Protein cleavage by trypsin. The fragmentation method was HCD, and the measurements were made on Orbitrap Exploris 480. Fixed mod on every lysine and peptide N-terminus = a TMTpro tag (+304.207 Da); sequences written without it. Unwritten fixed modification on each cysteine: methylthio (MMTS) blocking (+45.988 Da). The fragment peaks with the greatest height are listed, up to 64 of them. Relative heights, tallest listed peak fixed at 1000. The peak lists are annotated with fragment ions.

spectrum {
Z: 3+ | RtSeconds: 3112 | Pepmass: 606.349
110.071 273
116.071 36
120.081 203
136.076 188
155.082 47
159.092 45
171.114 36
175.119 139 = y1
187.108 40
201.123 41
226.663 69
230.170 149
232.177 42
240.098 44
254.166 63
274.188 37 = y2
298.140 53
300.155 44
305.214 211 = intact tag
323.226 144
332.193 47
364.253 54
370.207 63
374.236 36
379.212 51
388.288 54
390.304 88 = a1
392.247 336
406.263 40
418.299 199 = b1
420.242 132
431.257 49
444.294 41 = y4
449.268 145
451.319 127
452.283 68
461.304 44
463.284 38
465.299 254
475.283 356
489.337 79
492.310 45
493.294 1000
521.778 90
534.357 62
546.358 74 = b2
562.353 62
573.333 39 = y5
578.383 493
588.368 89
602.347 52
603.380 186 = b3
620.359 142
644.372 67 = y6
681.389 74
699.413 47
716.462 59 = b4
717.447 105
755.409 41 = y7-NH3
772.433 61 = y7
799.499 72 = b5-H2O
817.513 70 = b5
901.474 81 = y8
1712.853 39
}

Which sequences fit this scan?
1. IQGLTVEQAEAVVR, probability 0.99

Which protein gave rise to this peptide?
Cytoplasmic dynein 1 heavy chain 1 (DYNC1H1, Q14204), residues 3924 to 3937.

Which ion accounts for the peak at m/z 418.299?
m/z 418.299, ion b1, the first residue (I), charge 1+.

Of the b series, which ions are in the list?
b1, b2, b3, b4 and b5.

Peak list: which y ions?
y1, y2, y4, y5, y6, y7 and y8.